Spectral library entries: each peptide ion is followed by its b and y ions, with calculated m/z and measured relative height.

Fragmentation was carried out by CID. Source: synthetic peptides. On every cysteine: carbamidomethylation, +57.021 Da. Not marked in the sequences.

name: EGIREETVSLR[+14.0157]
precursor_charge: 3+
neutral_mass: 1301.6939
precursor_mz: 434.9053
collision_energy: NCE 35
mz_values: [187.071, 189.135, 195.129, 244.663, 295.187, 302.219, 357.674, 389.251, 408.198, 424.230, 457.733, 488.319, 502.280, 558.822, 589.367]
intensity_values: [10, 30, 30, 160, 130, 120, 20, 999, 30, 30, 30, 390, 30, 30, 220]
assignment: ["b2", "y1", "y3++", "y4++", "y5++", "y2", "b6++", "y3", "b7++", "y7++", "b8++", "y4", "y8++", "y9++", "y5"]

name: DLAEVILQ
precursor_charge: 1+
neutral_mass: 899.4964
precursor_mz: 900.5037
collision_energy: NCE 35
mz_values: [300.155, 373.245, 429.198, 528.266, 601.356, 641.350, 672.393, 754.435, 785.477]
intensity_values: [20, 10, 40, 240, 20, 639, 30, 999, 10]
assignment: ["b3", "y3", "b4", "b5", "y5", "b6", "y6", "b7", "y7"]

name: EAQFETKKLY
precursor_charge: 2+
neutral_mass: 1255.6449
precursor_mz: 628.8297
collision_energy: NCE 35
mz_values: [182.081, 201.087, 295.165, 326.705, 329.146, 391.226, 417.703, 423.260, 464.761, 476.214, 481.751, 538.293, 551.355, 564.308, 605.257, 652.403, 706.304, 781.445, 834.399, 928.514, 962.494, 1056.572, 1075.578]
intensity_values: [32, 16, 206, 32, 79, 32, 16, 159, 79, 48, 48, 999, 95, 301, 365, 206, 48, 190, 48, 301, 270, 79, 127]
assignment: ["y1", "b2", "y2", "y5++", "b3", "y6++", "b7++", "y3", "y7++", "b4", "b8++", "b9++", "y4", "y9++", "b5", "y5", "b6", "y6", "b7", "y7", "b8", "y8", "b9"]

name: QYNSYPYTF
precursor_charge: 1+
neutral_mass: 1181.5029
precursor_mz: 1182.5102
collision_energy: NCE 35
mz_values: [406.172, 430.197, 493.204, 527.250, 656.267, 690.313, 753.320, 777.345, 891.388, 916.384, 1017.431, 1054.452]
intensity_values: [20, 10, 40, 999, 500, 170, 20, 60, 90, 70, 200, 10]
assignment: ["b3", "y3", "b4", "y4", "b5", "y5", "b6", "y6", "y7", "b7", "b8", "y8"]

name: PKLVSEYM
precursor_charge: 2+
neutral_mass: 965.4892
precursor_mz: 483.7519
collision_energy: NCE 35
mz_values: [150.058, 219.657, 226.155, 313.122, 327.695, 339.239, 409.226, 435.225, 438.307, 442.164, 525.340, 529.196, 628.265, 654.382, 741.349, 817.445, 869.444]
intensity_values: [260, 20, 140, 999, 10, 110, 430, 20, 909, 50, 140, 350, 60, 589, 140, 919, 80]
assignment: ["y1", "b4++", "b2", "y2", "b6++", "b3", "b7++", "y7++", "b4", "y3", "b5", "y4", "y5", "b6", "y6", "b7", "y7"]

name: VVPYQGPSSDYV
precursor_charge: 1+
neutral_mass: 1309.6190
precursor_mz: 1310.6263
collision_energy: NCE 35
mz_values: [667.293, 724.315, 852.373, 915.457, 1030.484, 1112.490, 1193.547]
intensity_values: [30, 80, 40, 10, 40, 999, 90]
assignment: ["y6", "y7", "y8", "b9", "b10", "y10", "b11"]

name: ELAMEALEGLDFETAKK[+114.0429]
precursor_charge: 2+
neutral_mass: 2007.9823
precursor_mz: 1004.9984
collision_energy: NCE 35
mz_values: [314.171, 389.251, 445.212, 460.288, 561.336, 561.793, 574.254, 626.314, 645.291, 682.856, 690.378, 718.375, 758.375, 782.896, 837.446, 848.417, 874.924, 883.935, 887.418, 940.477, 944.439, 952.473, 1057.523, 1065.557, 1122.579, 1172.550, 1251.622, 1319.619, 1364.706, 1435.743, 1448.661, 1549.709, 1564.785, 1620.746, 1695.826, 1748.841, 1766.863]
intensity_values: [30, 170, 30, 100, 210, 50, 70, 10, 150, 20, 140, 50, 200, 50, 400, 110, 70, 210, 230, 100, 160, 689, 130, 180, 999, 120, 609, 60, 300, 250, 70, 40, 110, 50, 20, 50, 10]
assignment: ["b3", "y2", "b4", "y3", "y4", "y9++", "b5", "y10++", "b6", "y11++", "y5", "y12++", "b7", "y13++", "y6", "y14++", "b16++", "y15++", "b8", "y16++", "b9", "y7", "b10", "y8", "y9", "b11", "y10", "b12", "y11", "y12", "b13", "b14", "y13", "b15", "y14", "b16", "y15"]

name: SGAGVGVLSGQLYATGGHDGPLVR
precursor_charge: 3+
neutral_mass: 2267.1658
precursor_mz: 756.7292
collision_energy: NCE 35
mz_values: [273.119, 372.188, 528.278, 541.346, 621.815, 641.362, 678.357, 728.394, 742.386, 770.897, 814.413, 864.421, 870.955, 920.489, 941.458, 949.000, 998.534, 1026.558]
intensity_values: [10, 70, 40, 20, 20, 40, 20, 50, 30, 220, 330, 20, 519, 130, 20, 999, 60, 30]
assignment: ["b4", "b5", "b7", "y5", "y12++", "b8", "y13++", "b9", "y14++", "y15++", "y16++", "b19++", "y17++", "y18++", "b21++", "y19++", "y20++", "b12"]

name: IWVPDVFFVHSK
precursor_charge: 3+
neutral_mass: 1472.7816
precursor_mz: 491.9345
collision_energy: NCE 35
mz_values: [300.171, 371.204, 382.708, 399.239, 432.242, 470.272, 538.282, 587.816, 611.319, 617.341, 680.856, 710.387, 764.409, 1075.557]
intensity_values: [200, 10, 40, 60, 90, 30, 330, 999, 30, 50, 220, 40, 30, 30]
assignment: ["b2", "y3", "y6++", "b3", "y7++", "y4", "y9++", "y10++", "b5", "y5", "y11++", "b6", "y6", "y9"]

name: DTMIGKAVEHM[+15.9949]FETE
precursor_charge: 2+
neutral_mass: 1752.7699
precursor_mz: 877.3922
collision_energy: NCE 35
mz_values: [249.108, 348.122, 378.151, 461.206, 469.682, 473.239, 518.228, 519.216, 525.219, 541.769, 615.286, 618.782, 646.323, 647.293, 672.255, 688.820, 703.835, 717.360, 753.342, 769.355, 803.866, 809.313, 816.428, 819.879, 938.356, 945.471, 1037.424, 1082.530, 1108.462, 1229.565, 1236.557, 1293.578, 1376.634, 1406.662, 1505.676]
intensity_values: [14, 197, 42, 169, 56, 14, 84, 42, 127, 56, 239, 28, 141, 155, 197, 113, 141, 197, 999, 239, 816, 535, 464, 830, 281, 338, 197, 549, 324, 394, 84, 492, 98, 56, 28]
assignment: ["y2", "b3", "y3", "b4", "y7++", "b9++", "b5", "y8++", "y4", "b10++", "b11++", "y10++", "b6", "y11++", "y5", "b12++", "y12++", "b7", "b13++", "y13++", "b14++", "y6", "b8", "y14++", "y7", "b9", "y8", "b10", "y9", "b11", "y10", "y11", "b12", "y12", "b13"]

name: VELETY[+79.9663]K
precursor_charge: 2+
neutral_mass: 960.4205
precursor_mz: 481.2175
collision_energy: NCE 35
mz_values: [147.113, 229.118, 342.202, 367.162, 390.142, 431.683, 471.245, 491.190, 572.293, 620.233, 733.317, 815.322, 862.359]
intensity_values: [20, 200, 40, 30, 10, 999, 50, 50, 10, 60, 480, 30, 20]
assignment: ["y1", "b2", "b3", "y5++", "y2", "y6++", "b4", "y3", "b5", "y4", "y5", "b6", "y6"]

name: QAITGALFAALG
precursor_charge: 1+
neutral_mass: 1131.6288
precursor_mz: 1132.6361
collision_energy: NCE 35
mz_values: [471.256, 542.293, 655.377, 802.446, 873.483, 944.520, 1057.604]
intensity_values: [30, 20, 20, 30, 80, 779, 999]
assignment: ["b5", "b6", "b7", "b8", "b9", "b10", "b11"]

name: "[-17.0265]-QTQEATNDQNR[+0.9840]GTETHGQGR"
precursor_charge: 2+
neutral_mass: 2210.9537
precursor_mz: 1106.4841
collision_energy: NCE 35
mz_values: [360.199, 417.220, 470.188, 541.225, 554.279, 642.273, 655.327, 671.316, 756.316, 784.370, 836.375, 871.343, 871.894, 885.417, 936.415, 942.439, 999.401, 1099.524, 1113.444, 1213.567, 1327.551, 1341.625, 1456.652, 1658.689, 1795.748, 1980.828]
intensity_values: [20, 120, 40, 130, 130, 120, 210, 20, 20, 80, 80, 160, 90, 70, 10, 999, 30, 20, 40, 30, 10, 120, 50, 10, 20, 20]
assignment: ["y3", "y4", "b4", "b5", "y5", "b6", "y6", "y12++", "b7", "y7", "y15++", "b8", "y16++", "y8", "y17++", "y9", "b9", "y10", "b10", "y11", "b12", "y12", "y13", "b15", "b16", "b18"]

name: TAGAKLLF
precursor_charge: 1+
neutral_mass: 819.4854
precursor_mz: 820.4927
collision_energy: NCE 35
mz_values: [301.151, 429.246, 520.349, 542.330, 591.386, 648.408, 655.414]
intensity_values: [60, 110, 50, 440, 20, 80, 999]
assignment: ["b4", "b5", "y4", "b6", "y5", "y6", "b7"]